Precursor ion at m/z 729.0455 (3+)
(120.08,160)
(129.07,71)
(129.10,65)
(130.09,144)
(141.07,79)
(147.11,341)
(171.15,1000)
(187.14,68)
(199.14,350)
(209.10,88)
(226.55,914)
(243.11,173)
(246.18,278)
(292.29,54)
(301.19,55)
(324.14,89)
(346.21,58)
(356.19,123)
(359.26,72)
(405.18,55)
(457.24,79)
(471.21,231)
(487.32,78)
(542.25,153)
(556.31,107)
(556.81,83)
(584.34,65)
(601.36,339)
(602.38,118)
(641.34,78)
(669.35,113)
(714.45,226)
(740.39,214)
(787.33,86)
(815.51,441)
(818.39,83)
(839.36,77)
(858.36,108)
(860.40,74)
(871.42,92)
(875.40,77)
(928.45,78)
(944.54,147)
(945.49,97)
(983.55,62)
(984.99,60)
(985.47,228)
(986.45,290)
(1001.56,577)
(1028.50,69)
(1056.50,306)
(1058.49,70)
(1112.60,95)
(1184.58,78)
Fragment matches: y(1) +K = 147.11; y(2) +V = 246.18; y(3) +I = 359.26; y(4) +Q = 487.32; y(5) +N = 601.36; y(5)(2+) = 301.19; y(6) +L = 714.45; y(7) +T = 815.51; y(8) +E = 944.54; y(9) +G = 1001.56; b(2) +VV = 199.14; b(3) +F = 346.21; b(5) +WH = 669.35; b(6) +A = 740.39; b(7) +M = 871.42; b(8) +G = 928.45; b(9) +G = 985.47; b(10) +A = 1056.50; b(11) +Q = 1184.58; y(1)-H2O = 129.10; y(1)-NH3 = 130.09; y(5)-NH3 = 584.34; y(9)-H2O = 983.55; y(10)-NH3 = 1112.60; y(10)-H2O(2+) = 556.31; y(10)-NH3(2+) = 556.81; y(18)-H2O(2+) = 984.99; a(2) = 171.15; int. GA = 129.07; int. HA = 209.10; int. NQ = 243.11; int. WH = 324.14; int. LNQ = 356.19; int. TLNQ = 457.24; int. FWH = 471.21; int. FWHA = 542.25; imm(F) = 120.08
Call: VVFWHAMGGAQGETLNQIVK
Certainty: 99%
Next best: none close
Modifications: none; Monoisotopic mass: 2184.1150 Da; Matched intensity: 74%; Bond coverage: 17 of 19; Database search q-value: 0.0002; Protein's organism: Fervidobacterium gondwanense; Order taken from the database: W4-H5

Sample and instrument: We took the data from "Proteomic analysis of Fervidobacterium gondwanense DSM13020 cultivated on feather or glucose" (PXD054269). Sample: Fervidobacterium gondwanense DSM 13020. Conditions of this sample: strain: DSM 13020; genome: CP126501. Enzyme: trypsin. MS used: Orbitrap Exploris 480.